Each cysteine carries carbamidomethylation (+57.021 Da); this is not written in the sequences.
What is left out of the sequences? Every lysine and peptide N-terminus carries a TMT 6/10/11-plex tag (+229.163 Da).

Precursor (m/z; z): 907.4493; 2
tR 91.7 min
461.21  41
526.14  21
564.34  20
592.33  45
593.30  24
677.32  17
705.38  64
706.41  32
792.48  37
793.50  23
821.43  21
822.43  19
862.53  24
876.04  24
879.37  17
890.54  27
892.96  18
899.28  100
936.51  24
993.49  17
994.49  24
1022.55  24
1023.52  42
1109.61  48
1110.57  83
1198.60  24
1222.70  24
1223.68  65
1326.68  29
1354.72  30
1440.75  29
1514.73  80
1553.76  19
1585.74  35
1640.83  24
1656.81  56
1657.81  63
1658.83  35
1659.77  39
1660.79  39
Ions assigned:
| m/z | ion |
|---|---|
| 821.43 | y7 |
| 1022.55 | y9 +SN |
| 1109.61 | y10 +S |
| 1222.70 | y11 +L |
| 461.21 | b2 +AC |
| 592.33 | b3 +M |
| 705.38 | b4 +L |
| 792.48 | b5 +S |
| 879.37 | b6 +S |
| 993.49 | b7 +N |
| 564.34 | a3 |
| 677.32 | a4 or y12 2+ |
| 706.41 | b4 M+1 |
| 793.50 | b5 M+1 |
Peptide: ACMLSSNGFQNISR
ID confidence: strong, 90%
Precursor error: +1.5 ppm
Cleavages seen: 6 of 13
Source protein: Histone-lysine N-methyltransferase SETD2 (SETD2, Q9BYW2)
Taxon: Homo sapiens
Order taken from the database: A1-C2, G8-R14

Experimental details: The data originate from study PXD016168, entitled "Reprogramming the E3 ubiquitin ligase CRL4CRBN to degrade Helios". organism=Homo sapiens. Conditions of this sample: run type: fraction series; strain: Jurkat; material: cells; health: T-cell acute lymphoblastic leukemia cell line; time: 4 hours; tmt channels: vehicle (DMSO) x3, ALV1 1 µM, ALV2 1 µM; fraction: 24. The peptides come from proteins digested with trypsin. The measurements used Orbitrap Fusion Lumos as the mass spectrometer and CID for fragmentation. Fragments were measured at unit resolution, so match them within 0.5 m/z.